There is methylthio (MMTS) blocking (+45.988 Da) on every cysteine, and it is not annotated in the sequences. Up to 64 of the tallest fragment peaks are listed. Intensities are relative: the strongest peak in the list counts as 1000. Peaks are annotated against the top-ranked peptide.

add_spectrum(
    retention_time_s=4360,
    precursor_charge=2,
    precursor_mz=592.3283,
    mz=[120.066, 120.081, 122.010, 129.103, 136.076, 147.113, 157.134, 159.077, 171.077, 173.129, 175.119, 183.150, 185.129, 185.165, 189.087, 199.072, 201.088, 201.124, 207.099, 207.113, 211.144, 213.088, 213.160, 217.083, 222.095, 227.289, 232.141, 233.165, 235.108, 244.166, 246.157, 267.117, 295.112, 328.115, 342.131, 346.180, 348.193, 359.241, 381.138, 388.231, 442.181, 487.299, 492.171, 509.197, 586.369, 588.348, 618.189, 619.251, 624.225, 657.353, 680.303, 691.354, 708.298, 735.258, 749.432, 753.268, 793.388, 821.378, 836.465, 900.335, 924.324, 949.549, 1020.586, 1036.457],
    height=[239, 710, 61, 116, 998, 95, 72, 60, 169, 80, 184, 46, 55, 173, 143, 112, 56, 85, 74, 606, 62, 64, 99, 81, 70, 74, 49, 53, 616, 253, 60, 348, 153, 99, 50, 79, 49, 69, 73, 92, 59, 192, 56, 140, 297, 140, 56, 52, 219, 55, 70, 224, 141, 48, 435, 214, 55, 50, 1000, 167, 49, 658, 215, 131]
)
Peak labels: y(1) +R (175.119), y(2) +A (246.157), y(3) +I (359.241), y(4) +Q (487.299), y(5) +V (586.369), y(6) +Y (749.432), y(7) +S (836.465), y(8) +L (949.549), y(9) +A (1020.586), b(2) +YA (235.108), b(3) +L (348.193), a(2) (207.113), int. AL-CO (157.134), int. LS-CO (173.129), int. AL (185.129), int. LS (201.124), Imm-Y (136.076)
Possible identities:
1. YALSYVQIAR [confident]
Formula: C55H86N14O15
Theoretical neutral mass: 1182.6397 Da
Matched intensity: 50%
Order not shown by the fragments: none

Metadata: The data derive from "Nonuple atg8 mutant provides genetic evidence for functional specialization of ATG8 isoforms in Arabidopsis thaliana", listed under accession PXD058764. Sampled organism(s): Arabidopsis thaliana. Conditions of this sample: strain: Col-0; material: seedlings, 7-day-old; extract: streptavidin pull-down of biotinylated proteins, on-bead trypsin digest. Cleaved with trypsin. Mass spectrometer Orbitrap Exploris 480, fragmentation HCD.